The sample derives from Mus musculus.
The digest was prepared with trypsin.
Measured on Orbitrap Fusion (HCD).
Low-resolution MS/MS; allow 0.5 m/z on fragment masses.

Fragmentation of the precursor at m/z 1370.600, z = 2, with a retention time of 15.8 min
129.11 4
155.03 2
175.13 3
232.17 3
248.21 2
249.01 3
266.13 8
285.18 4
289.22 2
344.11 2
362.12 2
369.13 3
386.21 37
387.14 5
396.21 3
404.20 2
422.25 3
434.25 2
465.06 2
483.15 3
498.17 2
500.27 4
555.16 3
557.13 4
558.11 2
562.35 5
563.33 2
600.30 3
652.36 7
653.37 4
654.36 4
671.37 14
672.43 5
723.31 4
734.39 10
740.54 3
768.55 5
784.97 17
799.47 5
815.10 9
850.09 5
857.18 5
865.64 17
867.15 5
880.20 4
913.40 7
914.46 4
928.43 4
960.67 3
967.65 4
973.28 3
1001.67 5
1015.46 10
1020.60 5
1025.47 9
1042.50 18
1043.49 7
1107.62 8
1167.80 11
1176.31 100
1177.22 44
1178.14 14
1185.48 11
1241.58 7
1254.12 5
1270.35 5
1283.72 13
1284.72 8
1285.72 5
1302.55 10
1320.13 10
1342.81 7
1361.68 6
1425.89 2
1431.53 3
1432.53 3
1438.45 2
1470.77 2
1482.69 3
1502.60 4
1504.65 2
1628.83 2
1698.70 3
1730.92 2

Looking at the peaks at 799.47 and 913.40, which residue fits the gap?
The gap amounts to 113.93; the matching residue is asparagine (N) at residue mass 114.04.

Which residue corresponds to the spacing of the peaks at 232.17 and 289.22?
The observed gap, 57.05, agrees with the residue mass of glycine (G), 57.02.

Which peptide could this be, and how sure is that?
AGGVEQEQNEPVAEGTESQENGNPGGR (prob. 99%)

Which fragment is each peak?
175.13 -> y1+ | 232.17 -> y2+ | 289.22 -> y3+ | 386.21 -> y4+ | 500.27 -> y5+ | 928.43 -> y9+ | 1015.46 -> y10+ | 1302.55 -> y13+ | 1431.53 -> y14+ | 1502.60 -> y15+ | 1698.70 -> y17+ | 850.09 -> y17++ | 129.11 -> b2+ | 285.18 -> b4+ | 799.47 -> b8+ | 913.40 -> b9+ | 1042.50 -> b10+ | 369.13 -> y4-NH3+ | 483.15 -> y5-NH3+ | 396.21 -> b5-H2O+ | 1025.47 -> b10-NH3+ | 671.37 -> y7+ or b7+ | 1361.68 -> prec-H2O++ | 387.14 -> y4+ isotope | 1043.49 -> b10+ isotope

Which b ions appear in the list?
b2, b4, b8, b9 and b10.

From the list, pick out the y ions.
y1, y2, y3, y4, y5, y9, y10, y13, y14, y15 and y17.